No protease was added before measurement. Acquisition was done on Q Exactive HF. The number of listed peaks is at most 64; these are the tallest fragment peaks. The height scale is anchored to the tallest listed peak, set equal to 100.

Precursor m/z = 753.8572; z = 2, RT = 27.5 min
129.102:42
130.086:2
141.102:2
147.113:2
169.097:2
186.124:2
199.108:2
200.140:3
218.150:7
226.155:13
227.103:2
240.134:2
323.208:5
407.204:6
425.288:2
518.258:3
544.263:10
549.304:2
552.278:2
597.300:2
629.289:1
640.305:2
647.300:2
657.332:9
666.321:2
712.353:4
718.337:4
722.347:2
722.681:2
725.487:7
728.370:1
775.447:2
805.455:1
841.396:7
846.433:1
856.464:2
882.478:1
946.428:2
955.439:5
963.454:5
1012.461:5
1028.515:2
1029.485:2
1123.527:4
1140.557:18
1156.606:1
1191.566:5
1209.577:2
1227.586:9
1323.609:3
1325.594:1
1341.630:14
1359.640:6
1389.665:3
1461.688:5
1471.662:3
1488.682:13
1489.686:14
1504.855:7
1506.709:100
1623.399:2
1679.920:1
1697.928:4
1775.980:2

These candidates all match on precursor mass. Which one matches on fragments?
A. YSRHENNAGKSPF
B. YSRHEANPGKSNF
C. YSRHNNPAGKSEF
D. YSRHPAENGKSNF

Candidate D. Matching b and y ions: 4 for A, 9 for B, 4 for C and 12 for D.

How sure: secure, 99%
Assignments: b3 407.20, b4 544.26, y5 552.28, PAENGK internal 597.30, y6 666.32, b6 712.35, b7 841.40, y9-NH3 946.43, b8 955.44, y9 963.45, b9 1012.46, b10-NH3 1123.53, b10 1140.56, b11-H2O 1209.58, b11 1227.59, b12-H2O 1323.61, b12 1341.63, p 1506.71